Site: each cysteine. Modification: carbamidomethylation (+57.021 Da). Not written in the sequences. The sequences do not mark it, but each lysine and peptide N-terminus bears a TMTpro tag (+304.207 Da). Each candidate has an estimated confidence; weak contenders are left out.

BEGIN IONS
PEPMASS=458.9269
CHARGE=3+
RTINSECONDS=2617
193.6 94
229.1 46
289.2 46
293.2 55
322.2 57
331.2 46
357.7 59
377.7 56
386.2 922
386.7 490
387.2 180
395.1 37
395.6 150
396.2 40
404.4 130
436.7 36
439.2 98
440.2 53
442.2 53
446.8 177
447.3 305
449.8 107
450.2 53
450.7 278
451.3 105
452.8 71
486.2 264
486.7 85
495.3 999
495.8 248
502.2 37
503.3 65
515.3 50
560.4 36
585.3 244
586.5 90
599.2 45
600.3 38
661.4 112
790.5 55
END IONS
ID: VVGTEQAPGGR 99%
Elemental formula: C52[13C]7H100N16[15N]2O19 | Intensity explained: 68% | Cleavages seen: 8 of 10 | Species: Streptomyces formicae | Order not shown by the fragments: G9-R11
Peaks accounted for: 193.6: y4^2, 229.1: y5^2, 289.2: y3, 293.2: y6^2, 357.7: y7^2, 386.2: y4, 386.7: b5-18^2, 395.6: b5^2, 404.4: b1, 436.7: y9^2, 450.7: b6-18^2, 486.2: y10^2 or b7-18^2, 495.3: b7^2, 503.3: b2, 560.4: b3, 585.3: y6, 586.5: y6 iso1, 661.4: b4, 790.5: b5

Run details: The sample analysed here came from Streptomyces formicae. Sample details: material: whole-cell biomass; medium: SFM agar; time: 5 days growth. The proteins underwent trypsin digestion. Data were collected with CID fragmentation on Orbitrap Eclipse. The fragment scans are low resolution (about ±0.5 m/z).